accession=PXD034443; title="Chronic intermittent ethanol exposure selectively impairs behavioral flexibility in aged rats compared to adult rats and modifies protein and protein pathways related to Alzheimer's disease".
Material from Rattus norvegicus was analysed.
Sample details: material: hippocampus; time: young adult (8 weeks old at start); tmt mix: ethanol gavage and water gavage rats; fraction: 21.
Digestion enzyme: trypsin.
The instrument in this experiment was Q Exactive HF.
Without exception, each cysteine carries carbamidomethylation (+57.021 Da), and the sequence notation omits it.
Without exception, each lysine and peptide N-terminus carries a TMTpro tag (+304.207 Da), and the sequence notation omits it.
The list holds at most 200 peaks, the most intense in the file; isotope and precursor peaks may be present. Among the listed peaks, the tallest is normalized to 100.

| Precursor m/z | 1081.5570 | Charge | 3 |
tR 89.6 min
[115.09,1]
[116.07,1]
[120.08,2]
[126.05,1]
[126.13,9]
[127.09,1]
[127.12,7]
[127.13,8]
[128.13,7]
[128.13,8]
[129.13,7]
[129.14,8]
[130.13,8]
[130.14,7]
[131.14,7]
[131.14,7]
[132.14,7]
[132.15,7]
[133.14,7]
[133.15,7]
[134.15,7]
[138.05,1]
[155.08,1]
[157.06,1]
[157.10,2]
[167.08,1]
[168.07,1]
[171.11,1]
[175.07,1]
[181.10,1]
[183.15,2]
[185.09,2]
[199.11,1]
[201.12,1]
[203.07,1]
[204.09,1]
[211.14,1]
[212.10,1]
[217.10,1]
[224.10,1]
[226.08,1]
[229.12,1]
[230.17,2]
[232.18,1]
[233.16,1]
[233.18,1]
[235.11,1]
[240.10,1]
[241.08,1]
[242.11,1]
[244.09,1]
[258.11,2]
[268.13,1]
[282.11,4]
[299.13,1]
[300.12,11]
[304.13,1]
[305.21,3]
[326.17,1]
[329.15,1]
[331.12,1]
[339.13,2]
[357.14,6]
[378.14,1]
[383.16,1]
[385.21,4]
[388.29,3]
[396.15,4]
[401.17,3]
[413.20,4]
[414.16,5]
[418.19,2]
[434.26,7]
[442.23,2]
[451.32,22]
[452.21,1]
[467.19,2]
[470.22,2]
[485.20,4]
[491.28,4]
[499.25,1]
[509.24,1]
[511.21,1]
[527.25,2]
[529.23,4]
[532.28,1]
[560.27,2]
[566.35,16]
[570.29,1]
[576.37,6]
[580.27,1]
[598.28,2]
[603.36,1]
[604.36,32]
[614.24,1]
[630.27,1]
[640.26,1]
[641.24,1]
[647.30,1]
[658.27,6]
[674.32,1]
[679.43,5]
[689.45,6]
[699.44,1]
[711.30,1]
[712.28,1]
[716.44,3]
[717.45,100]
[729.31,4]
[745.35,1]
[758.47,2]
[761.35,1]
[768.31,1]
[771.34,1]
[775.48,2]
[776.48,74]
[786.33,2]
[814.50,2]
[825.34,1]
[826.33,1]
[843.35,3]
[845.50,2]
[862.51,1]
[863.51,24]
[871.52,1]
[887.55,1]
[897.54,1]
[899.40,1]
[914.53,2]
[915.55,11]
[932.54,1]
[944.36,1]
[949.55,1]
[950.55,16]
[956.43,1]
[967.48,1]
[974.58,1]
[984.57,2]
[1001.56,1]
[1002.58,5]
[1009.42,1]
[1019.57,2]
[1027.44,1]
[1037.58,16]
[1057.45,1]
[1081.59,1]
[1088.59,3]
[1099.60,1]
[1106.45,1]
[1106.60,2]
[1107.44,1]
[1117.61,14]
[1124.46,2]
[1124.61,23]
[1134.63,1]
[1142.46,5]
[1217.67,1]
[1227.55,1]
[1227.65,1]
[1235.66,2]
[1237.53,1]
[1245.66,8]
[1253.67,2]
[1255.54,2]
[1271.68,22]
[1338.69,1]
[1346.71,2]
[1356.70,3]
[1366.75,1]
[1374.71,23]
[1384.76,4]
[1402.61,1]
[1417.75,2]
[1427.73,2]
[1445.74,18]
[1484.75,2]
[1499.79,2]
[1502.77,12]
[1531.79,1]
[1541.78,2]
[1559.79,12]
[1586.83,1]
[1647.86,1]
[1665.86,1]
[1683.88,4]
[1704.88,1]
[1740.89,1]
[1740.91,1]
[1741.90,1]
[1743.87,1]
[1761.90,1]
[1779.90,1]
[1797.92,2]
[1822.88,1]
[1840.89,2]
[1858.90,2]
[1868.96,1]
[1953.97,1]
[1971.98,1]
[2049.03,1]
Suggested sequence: EGLLPTSDQEAGGPSDIFSSSSPLDK (prob. 0.99)
Modifications: only the fixed ones | Calculated mass: 3241.6487 Da | Precursor error: +0.1 ppm | Explained intensity: 87% | Backbone bonds with an ion: 25 of 25 | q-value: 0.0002 | Residues whose order the peaks leave open: none
Fragment annotation: F immonium 120.08 | reporter 126.13 | internal-GP-CO 127.09 | reporter 127.12 | reporter 127.13 | reporter 128.13 | reporter 128.13 | reporter 129.13 | reporter 129.14 | reporter 130.13 | reporter 130.14 | reporter 131.14 | reporter 131.14 | reporter 132.14 | reporter 132.15 | reporter 133.14 | reporter 133.15 | reporter 134.15 | internal-GP 155.08 | internal-SS-H2O 157.06 | internal-PS-CO 157.10 | internal-PS-H2O 167.08 | internal-GL 171.11 | internal-SS 175.07 | internal-PT-H2O 181.10 | internal-LP-CO 183.15 | internal-PS 185.09 | internal-PT 199.11 | internal-DI-CO 201.12 | internal-SD 203.07 | internal-LP 211.14 | internal-GGP 212.10 | internal-FS-H2O 217.10 | internal-GPS-H2O 224.10 | internal-DI 229.12 | internal-FS 235.11 | internal-QE-H2O 240.10 | internal-GPS 242.11 | internal-DQ 244.09 | internal-QE 258.11 | internal-PSD-H2O 282.11 | internal-GGPS 299.13 | internal-PSD 300.12 | intact tag 305.21 | internal-PLD 326.17 | internal-QEA 329.15 | internal-SDQ 331.12 | internal-GPSD 357.14 | internal-SSPL 385.21 | internal-PTSD 401.17 | internal-PSDI 413.20 | b1 434.26 | y1 451.32 | b2 491.28 | internal-PTSDQ 529.23 | internal-PSDIF 560.27 | y2 566.35 | a3 576.37 | b3 604.36 | internal-PSDIFS 647.30 | internal-PTSDQE 658.27 | y3 679.43 | a4 689.45 | b4-H2O 699.44 | b4 717.45 | y4-H2O 758.47 | y4 776.48 | b5 814.50 | y5-H2O 845.50 | y5 863.51 | a6 887.55 | b6-H2O 897.54 | b6 915.55 | y6-H2O 932.54 | y6 950.55 | a7 974.58 | b7-H2O 984.57 | b7 1002.58 | y7-H2O 1019.57 | y7 1037.58 | b8-H2O 1099.60 | y8-H2O 1106.60 | b8 1117.61 | y8 1124.61 | a9 1217.67 | b9-H2O 1227.65 | b9 1245.66 | y9-H2O 1253.67 | y9 1271.68 | a10 1346.71 | b10-H2O 1356.70 | y10-H2O 1366.75 | b10 1374.71 | y10 1384.76 | a11 1417.75 | b11-H2O 1427.73 | b11 1445.74 | b12-H2O 1484.75 | y11 1499.79 | b12 1502.77 | a13 1531.79 | b13-H2O 1541.78 | b13 1559.79 | y12 1586.83 | y13-H2O 1665.86 | y13 1683.88 | y14 1740.89 | y14 isotope 1741.90 | b15 1743.87 | y15-H2O 1779.90 | y15 1797.92 | b16-H2O 1840.89 | b16 1858.90 | y16 1868.96 | b17-H2O 1953.97 | b17 1971.98